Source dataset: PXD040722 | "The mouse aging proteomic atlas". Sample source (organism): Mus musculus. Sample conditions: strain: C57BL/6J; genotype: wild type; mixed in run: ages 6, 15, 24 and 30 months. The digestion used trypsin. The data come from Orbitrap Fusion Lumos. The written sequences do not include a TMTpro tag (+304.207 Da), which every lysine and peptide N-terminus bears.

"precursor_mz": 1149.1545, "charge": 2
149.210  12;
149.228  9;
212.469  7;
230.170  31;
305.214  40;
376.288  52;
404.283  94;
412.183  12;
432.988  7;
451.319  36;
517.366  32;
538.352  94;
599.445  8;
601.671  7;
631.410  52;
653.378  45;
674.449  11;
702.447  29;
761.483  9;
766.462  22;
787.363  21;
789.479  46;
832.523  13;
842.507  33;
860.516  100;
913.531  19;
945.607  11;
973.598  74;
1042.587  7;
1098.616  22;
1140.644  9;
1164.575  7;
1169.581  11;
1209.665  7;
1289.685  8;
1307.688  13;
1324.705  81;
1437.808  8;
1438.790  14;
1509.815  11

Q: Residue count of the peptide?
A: It contains 16 residues.

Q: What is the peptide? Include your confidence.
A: VLNASAIPEGQFIDSK (prob. 99%)

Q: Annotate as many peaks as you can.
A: 451.32 y_1, 538.35 y_2, 653.38 y_3, 766.46 y_4, 913.53 y_5, 1098.62 y_7, 1324.71 y_9, 404.28 b_1, 517.37 b_2, 631.41 b_3, 702.45 b_4, 789.48 b_5, 860.52 b_6, 973.60 b_7, 1307.69 y_9-NH3, 842.51 b_6-H2O, 376.29 a_1, 674.45 a_4, 761.48 a_5, 832.52 a_6, 945.61 a_7, 1140.64 precursor-NH3^2, 412.18 int(PEGQ), 305.21 tag ion

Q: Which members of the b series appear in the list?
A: b1, b2, b3, b4, b5, b6 and b7.